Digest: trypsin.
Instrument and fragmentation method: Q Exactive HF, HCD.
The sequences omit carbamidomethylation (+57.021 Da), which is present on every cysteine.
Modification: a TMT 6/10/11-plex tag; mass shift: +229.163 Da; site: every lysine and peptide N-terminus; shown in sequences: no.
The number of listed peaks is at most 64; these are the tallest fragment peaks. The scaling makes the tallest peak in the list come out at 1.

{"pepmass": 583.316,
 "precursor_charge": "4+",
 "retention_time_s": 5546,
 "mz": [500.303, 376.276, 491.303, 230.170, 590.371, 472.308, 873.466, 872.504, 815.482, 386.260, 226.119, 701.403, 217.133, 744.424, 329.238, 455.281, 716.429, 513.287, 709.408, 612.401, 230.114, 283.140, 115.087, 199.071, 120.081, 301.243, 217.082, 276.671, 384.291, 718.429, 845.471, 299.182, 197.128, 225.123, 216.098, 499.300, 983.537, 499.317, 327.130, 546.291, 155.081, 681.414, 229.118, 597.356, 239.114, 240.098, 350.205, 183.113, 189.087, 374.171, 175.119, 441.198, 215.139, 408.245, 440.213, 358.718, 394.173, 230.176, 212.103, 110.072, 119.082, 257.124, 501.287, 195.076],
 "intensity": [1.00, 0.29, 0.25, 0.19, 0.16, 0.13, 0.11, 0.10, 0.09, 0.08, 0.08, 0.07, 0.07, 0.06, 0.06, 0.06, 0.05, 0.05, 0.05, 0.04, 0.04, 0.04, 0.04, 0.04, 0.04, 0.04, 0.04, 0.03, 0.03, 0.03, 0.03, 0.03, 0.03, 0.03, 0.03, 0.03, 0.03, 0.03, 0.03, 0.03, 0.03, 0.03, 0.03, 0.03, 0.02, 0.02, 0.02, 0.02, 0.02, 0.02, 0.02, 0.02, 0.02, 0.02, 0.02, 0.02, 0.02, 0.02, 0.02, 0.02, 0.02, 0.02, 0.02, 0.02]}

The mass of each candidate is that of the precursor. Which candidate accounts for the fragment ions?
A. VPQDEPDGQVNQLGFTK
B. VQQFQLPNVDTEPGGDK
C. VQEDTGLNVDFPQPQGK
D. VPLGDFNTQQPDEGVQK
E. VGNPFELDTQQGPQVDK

Result: E, VGNPFELDTQQGPQVDK. b and y ions matched in the spectrum: 3 for A, 4 for B, 2 for C, 3 for D and 13 for E.

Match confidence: 99%
Fragment ions: 120.081 F immonium | 155.081 internal GP | 189.087 internal DT-28 | 199.071 internal DT-18 | 212.103 internal NP | 217.082 internal DT | 226.119 internal PQ | 229.118 internal LD | 230.114 internal TQ | 230.170 whole tag | 257.124 internal QQ | 283.140 internal QGP | 301.243 a(1) | 329.238 b(1) | 374.171 internal PFE | 376.276 y(1) | 386.260 b(2) | 408.245 y(5)^2+ | 440.213 internal PQVD | 472.308 a(3) | 491.303 y(2) | 500.303 b(3) | 590.371 y(3) | 597.356 b(4) | 701.403 y(4)-17 | 716.429 a(5) | 718.429 y(4) | 744.424 b(5) | 815.482 y(5) | 845.471 a(6) | 872.504 y(6) | 873.466 b(6) | 983.537 y(7)-17